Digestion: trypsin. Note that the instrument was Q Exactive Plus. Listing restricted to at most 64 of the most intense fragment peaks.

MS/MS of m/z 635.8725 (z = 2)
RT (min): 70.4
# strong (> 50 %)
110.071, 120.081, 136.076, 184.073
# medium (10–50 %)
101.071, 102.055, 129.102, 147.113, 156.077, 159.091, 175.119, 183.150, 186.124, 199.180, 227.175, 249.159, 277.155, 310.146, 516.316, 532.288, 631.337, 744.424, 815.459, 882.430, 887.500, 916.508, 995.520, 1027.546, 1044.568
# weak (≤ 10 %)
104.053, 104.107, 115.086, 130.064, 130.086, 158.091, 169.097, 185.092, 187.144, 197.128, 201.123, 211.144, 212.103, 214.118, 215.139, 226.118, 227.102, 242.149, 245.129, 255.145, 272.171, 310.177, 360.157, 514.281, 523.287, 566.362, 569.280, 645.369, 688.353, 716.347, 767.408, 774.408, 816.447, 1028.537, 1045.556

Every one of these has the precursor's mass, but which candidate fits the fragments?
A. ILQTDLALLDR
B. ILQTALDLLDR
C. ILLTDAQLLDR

B, that is, ILQTALDLLDR. Match counts for b and y ions: 6 for A, 8 for B and 4 for C.

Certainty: high
Peak annotations: Imm-Q 101.071, y1-NH3 158.091, y1 175.119, a2 199.180, b2 227.175, y4 516.316, y5 631.337, y6 744.424, y7 815.459, y8 916.508, y9-NH3 1027.546, y9 1044.568